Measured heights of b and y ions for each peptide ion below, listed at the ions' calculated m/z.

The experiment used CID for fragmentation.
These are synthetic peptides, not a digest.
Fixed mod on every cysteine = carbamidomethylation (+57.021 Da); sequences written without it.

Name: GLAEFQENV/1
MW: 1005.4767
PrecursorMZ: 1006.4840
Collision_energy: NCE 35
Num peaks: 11
361.172 37 y3
371.193 44 b4
489.230 227 y4
518.261 128 b5
636.299 346 y5
646.320 433 b6
765.341 168 y6
775.362 999 b7
836.378 294 y7
889.405 646 b8
949.463 3 y8

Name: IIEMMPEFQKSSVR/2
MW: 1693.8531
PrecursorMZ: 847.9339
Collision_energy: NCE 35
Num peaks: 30
274.187 3 y2
356.218 74 b3
361.219 16 y3
426.240 7 y7++
448.251 48 y4
487.258 108 b4
539.288 112 y9++
576.346 33 y5
604.808 74 y10++
618.299 52 b5
624.312 8 b10++
670.328 138 y11++
704.405 46 y6
711.344 6 b12++
715.352 8 b6
734.850 149 y12++
791.392 99 y13++
844.394 1 b7
851.473 24 y7
980.516 36 y8
991.463 8 b8
1077.569 999 y9
1119.521 17 b9
1208.609 140 y10
1247.616 4 b10
1334.648 15 b11
1339.650 52 y11
1421.680 5 b12
1468.692 43 y12
1520.749 28 b13

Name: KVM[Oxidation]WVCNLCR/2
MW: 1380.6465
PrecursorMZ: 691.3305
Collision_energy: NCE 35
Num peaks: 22
228.171 38 b2
335.150 102 y2
375.206 46 b3
411.191 9 y6++
448.234 68 y3
504.231 28 y7++
524.259 9 b8++
561.285 58 b4
562.277 184 y4
577.749 120 y8++
604.275 16 b9++
627.283 198 y9++
660.354 999 b5
722.307 719 y5
820.384 39 b6
821.376 527 y6
934.427 27 b7
1007.455 693 y7
1047.511 47 b8
1154.490 370 y8
1207.542 44 b9
1253.559 168 y9

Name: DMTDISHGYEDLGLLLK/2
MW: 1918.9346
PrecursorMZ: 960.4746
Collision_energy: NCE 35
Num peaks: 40
348.122 38 b3
373.281 85 y3
450.774 6 y8++
463.149 108 b4
486.365 33 y4
532.305 42 y9++
543.386 142 y5
575.229 10 b10++
576.233 77 b5
629.346 229 y11++
656.471 595 y6
663.265 65 b6
672.862 152 y12++
689.285 67 b12++
717.796 160 b13++
729.404 225 y13++
771.497 146 y7
774.338 155 b14++
786.917 107 y14++
800.324 167 b7
837.441 261 y15++
857.346 134 b8
887.422 61 b16++
900.540 198 y8
902.961 697 y16++
1020.409 139 b9
1063.603 222 y9
1120.625 999 y10
1149.452 195 b10
1257.684 556 y11
1264.479 629 b11
1344.716 734 y12
1377.563 142 b12
1434.584 189 b13
1457.800 63 y13
1547.668 266 b14
1572.827 29 y14
1660.752 235 b15
1673.875 11 y15
1773.836 128 b16

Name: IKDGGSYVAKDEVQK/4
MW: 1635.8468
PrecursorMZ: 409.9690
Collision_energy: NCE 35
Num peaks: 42
147.113 46 y1
179.110 16 b3++
236.132 9 b5++
242.186 42 b2
249.473 19 y6+++
252.145 21 y4++
273.152 20 y7+++
275.171 39 y2
279.648 45 b6++
306.175 150 y8+++
309.658 34 y5++
340.522 27 b10+++
357.213 72 b3
360.529 241 y9+++
361.179 86 b7++
373.706 242 y6++
374.240 142 y3
378.865 87 b11+++
389.540 110 y10+++
414.235 23 b4
427.554 32 y12+++
446.232 25 b9++
454.902 14 b13+++
458.759 999 y8++
465.897 102 y13+++
471.256 87 b5
497.588 48 b14+++
503.282 280 y4
508.595 496 y14+++
540.290 333 y9++
558.288 172 b6
583.806 19 y10++
612.317 31 y11++
618.309 172 y5
632.314 46 b12++
640.828 20 y12++
681.849 21 b13++
698.341 27 y13++
721.352 101 b7
746.404 7 y6
817.441 8 y7
820.420 3 b8

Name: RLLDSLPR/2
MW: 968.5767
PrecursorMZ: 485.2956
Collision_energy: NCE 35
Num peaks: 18
175.119 35 y1
249.655 1 b4++
270.192 7 b2
272.172 46 y2
293.171 1 b5++
349.713 2 b6++
383.277 36 b3
385.256 13 y3
398.240 1 b7++
407.245 1 y7++
472.288 999 y4
498.303 851 b4
585.336 26 b5
587.315 35 y5
698.420 180 b6
700.399 46 y6
795.472 34 b7
813.483 87 y7

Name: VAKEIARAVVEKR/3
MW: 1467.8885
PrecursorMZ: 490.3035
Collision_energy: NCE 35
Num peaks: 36
150.108 1 b3++
171.113 42 b2
175.119 110 y1
216.632 3 y3++
266.166 8 y4++
271.171 3 b5++
299.208 33 b3
303.214 337 y2
306.689 1 b6++
315.700 6 y5++
351.219 3 y6++
384.740 57 b7++
420.259 10 b8++
428.250 304 b4
429.269 36 y7++
432.257 37 y3
464.788 103 y8++
469.793 52 b9++
519.327 33 b10++
521.330 245 y9++
531.325 84 y4
541.334 16 b5
583.848 168 b11++
585.851 999 y10++
612.372 6 b6
630.393 22 y5
647.896 98 b12++
649.899 621 y11++
685.417 463 y12++
701.430 45 y6
768.473 17 b7
839.510 12 b8
857.532 1 y7
938.578 16 b9
1037.647 17 b10
1166.689 11 b11

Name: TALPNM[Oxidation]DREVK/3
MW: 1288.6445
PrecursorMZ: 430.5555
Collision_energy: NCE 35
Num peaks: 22
147.113 14 y1
173.092 183 b2
188.116 1 y3++
246.181 43 y2
266.166 9 y4++
286.176 133 b3
323.680 4 y5++
375.224 6 y3
383.229 10 b4
397.197 21 y6++
454.219 16 y7++
458.221 5 b8++
497.272 12 b5
502.745 843 y8++
522.743 84 b9++
531.325 55 y4
559.287 999 y9++
572.277 20 b10++
594.806 80 y10++
644.307 1 b6
646.352 4 y5
759.334 22 b7

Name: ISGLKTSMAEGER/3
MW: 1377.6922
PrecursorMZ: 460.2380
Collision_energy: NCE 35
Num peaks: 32
175.119 17 y1
181.095 2 y3++
201.123 119 b2
245.616 14 y4++
250.166 2 b5++
258.145 15 b3
281.135 73 y5++
304.162 22 y2
344.205 6 b7++
346.655 21 y6++
361.183 171 y3
371.229 59 b4
390.171 9 y7++
409.726 41 b8++
445.244 87 b9++
490.226 161 y4
499.324 12 b5
504.743 46 y9++
509.766 102 b10++
538.276 8 b11++
561.263 151 y5
561.285 151 y10++
589.795 999 y11++
600.372 12 b6
633.311 782 y12++
687.404 28 b7
692.303 10 y6
779.335 2 y7
818.444 65 b8
880.383 3 y8
889.481 20 b9
1075.545 1 b11

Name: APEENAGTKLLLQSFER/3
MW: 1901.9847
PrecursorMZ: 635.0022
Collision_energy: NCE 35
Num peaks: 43
226.119 5 y3++
269.635 7 y4++
298.140 45 b3
304.162 30 y2
333.664 17 y5++
390.206 50 y6++
427.182 57 b4
446.748 13 y7++
449.717 7 b9++
451.230 112 y3
503.290 25 y8++
506.259 114 b10++
538.262 394 y4
541.225 91 b5
562.801 133 b11++
567.338 65 y9++
612.262 222 b6
617.861 57 y10++
619.343 107 b12++
646.372 208 y11++
666.321 567 y5
669.284 33 b7
681.891 234 y12++
683.372 85 b13++
726.888 36 b14++
738.912 425 y13++
770.332 51 b8
779.405 523 y6
800.422 8 b15++
803.433 254 y14++
864.944 41 b16++
867.955 999 y15++
892.489 245 y7
898.427 108 b9
916.481 152 y16++
1005.573 94 y8
1011.511 61 b10
1124.595 65 b11
1133.668 10 y9
1234.715 1 y10
1237.679 20 b12
1291.737 2 y11
1452.769 1 b14

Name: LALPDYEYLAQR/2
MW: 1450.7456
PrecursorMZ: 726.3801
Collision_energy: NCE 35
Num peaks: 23
298.213 75 b3
303.178 17 y2
374.215 49 y3
395.265 3 b4
471.738 1 y7++
487.299 41 y4
510.292 10 b5
577.777 999 y9++
634.320 609 y10++
650.362 60 y5
669.838 12 y11++
673.356 26 b6
779.405 57 y6
802.398 32 b7
942.468 50 y7
965.461 30 b8
1057.495 29 y8
1078.546 41 b9
1149.583 24 b10
1154.548 692 y9
1267.632 22 y10
1277.641 13 b11
1338.669 2 y11

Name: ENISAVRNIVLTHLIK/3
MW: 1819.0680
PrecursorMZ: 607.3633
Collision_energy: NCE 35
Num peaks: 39
187.144 5 y3++
244.093 59 b2
255.674 4 y4++
260.197 19 y2
306.197 17 y5++
357.177 46 b3
362.739 70 y6++
373.281 33 y3
385.711 6 b7++
412.274 97 y7++
442.733 28 b8++
444.209 7 b4
468.816 33 y8++
499.275 115 b9++
510.340 79 y4
515.246 7 b5
525.837 19 y9++
548.809 51 b10++
603.888 21 y10++
605.351 1 b11++
611.388 67 y5
614.314 12 b6
653.422 262 y11++
655.875 14 b12++
688.940 217 y12++
724.404 717 b13++
724.472 717 y6
732.456 999 y13++
770.416 21 b7
780.946 64 b14++
788.998 420 y14++
823.540 464 y7
837.489 199 b15++
884.458 32 b8
936.624 11 y8
997.543 31 b9
1050.667 23 y9
1096.611 15 b10
1209.695 2 b11

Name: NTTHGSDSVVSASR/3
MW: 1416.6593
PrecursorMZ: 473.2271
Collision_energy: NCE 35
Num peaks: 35
175.119 13 y1
210.614 18 y4++
216.098 10 b2
227.606 2 b4++
256.117 1 b5++
260.148 339 y5++
262.151 78 y2
309.682 29 y6++
317.146 1 b3
333.188 297 y3
353.198 4 y7++
400.662 40 b8++
410.712 8 y8++
420.220 999 y4
450.196 463 b9++
454.204 7 b4
454.228 7 y9++
482.738 8 y10++
499.731 399 b10++
511.226 4 b5
519.289 943 y5
543.247 164 b11++
551.268 2 y11++
598.258 5 b6
601.792 56 y12++
618.357 22 y6
622.281 21 b13++
652.315 5 y13++
705.389 6 y7
713.285 13 b7
800.317 88 b8
820.416 2 y8
899.385 288 b9
907.448 1 y9
998.454 8 b10

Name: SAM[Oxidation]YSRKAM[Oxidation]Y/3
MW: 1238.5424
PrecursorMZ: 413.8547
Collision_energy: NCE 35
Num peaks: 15
159.076 86 b2
182.081 48 y1
306.112 7 b3
329.117 9 y2
356.658 21 b6++
386.195 69 y6++
420.705 1 b7++
456.224 4 b8++
467.726 206 y7++
469.175 9 b4
528.249 31 y4
529.742 154 b9++
541.244 999 y8++
556.207 13 b5
576.762 180 y9++